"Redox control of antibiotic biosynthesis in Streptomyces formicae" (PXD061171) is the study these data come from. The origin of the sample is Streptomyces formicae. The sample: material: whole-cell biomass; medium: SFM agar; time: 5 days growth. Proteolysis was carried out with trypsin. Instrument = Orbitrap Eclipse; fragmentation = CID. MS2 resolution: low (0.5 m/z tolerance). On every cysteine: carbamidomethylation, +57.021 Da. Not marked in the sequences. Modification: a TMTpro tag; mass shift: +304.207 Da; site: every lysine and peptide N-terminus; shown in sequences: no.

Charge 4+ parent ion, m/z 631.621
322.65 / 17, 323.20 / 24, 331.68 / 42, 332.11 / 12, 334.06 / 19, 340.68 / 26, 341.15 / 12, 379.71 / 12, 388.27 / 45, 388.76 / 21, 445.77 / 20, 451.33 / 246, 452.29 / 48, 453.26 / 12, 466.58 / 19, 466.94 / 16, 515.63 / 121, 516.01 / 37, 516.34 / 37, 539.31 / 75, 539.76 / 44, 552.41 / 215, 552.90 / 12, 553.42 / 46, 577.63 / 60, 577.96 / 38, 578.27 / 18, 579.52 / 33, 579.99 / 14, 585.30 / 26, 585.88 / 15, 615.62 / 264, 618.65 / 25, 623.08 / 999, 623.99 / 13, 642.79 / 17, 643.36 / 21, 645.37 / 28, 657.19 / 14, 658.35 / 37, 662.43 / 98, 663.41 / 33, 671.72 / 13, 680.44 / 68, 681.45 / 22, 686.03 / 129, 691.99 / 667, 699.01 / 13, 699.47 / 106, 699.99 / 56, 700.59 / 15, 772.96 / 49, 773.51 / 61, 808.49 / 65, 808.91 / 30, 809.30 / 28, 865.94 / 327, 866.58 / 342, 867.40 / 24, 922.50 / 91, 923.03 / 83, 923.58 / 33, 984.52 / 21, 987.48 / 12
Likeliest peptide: KGEFVDLFADLQTK - 0.99
Modifications: only the fixed ones
Calculated monoisotopic mass: 2522.4566 Da
Intensity explained: 26%
Backbone bonds with an ion: 6 of 13
Source protein: UvrABC system protein A (uvrA, A0A291Q5X3)
Organism: Streptomyces formicae
Precursor neutral mass: 2522.455 Da
Order not shown by the fragments: K1-L7, D10-L11
Interpreted peaks:
  451.33 y1
  552.41 y2
  680.44 y3
  699.47 b7++
  772.96 b8++
  808.49 b9++
  922.50 b11++
  662.43 y3-H2O
  865.94 b10++ or y12++
  452.29 y1 iso1
  681.45 y3 iso1